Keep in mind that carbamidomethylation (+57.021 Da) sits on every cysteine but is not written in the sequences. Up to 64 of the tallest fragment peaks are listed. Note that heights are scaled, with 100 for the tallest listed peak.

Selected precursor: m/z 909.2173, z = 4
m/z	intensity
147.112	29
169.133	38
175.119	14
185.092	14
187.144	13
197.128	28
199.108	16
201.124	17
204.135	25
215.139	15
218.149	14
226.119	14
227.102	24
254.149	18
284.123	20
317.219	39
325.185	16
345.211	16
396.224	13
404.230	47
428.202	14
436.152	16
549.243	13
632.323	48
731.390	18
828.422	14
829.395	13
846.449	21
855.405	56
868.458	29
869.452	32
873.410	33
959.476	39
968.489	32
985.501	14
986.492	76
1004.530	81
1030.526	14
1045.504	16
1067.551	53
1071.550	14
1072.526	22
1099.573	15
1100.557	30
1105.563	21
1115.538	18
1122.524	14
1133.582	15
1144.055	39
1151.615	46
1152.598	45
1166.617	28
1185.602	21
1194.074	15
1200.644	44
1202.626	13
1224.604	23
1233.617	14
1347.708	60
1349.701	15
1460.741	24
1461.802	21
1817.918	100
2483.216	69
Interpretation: KLDALTTGFGFPVGAATLADEVGVDVAQHVAEDLGK with a sodium ion in place of a proton (+21.982 Da); the site is not settled, tentative, 40%
Identified fragments: y1 = 147.112, y2 = 204.135, PVG internal = 254.149, y3 = 317.219, PVGA internal = 325.185, PVGAA internal = 396.224, y6 = 632.323, y7 = 731.390, y25(3+) = 828.422, y8 = 868.458, b29(3+) = 968.489, b10 = 1004.530, y10 = 1067.551, y22(2+) = 1115.538, b11-H2O = 1133.582, y23(2+) = 1144.055, b11 = 1151.615, y11 = 1166.617, y25-NH3(2+) = 1233.617, b13 = 1347.708, y25 = 2483.216

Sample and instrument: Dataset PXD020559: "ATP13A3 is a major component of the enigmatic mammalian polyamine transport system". Organism of origin: Cricetulus griseus. Sample conditions: strain: CHO cells; material: cells; extract: membrane fraction. Proteins were digested with trypsin. Acquisition instrument: Q Exactive HF. Where isotope peaks gave a fragment's charge, it was converted to its singly charged m/z.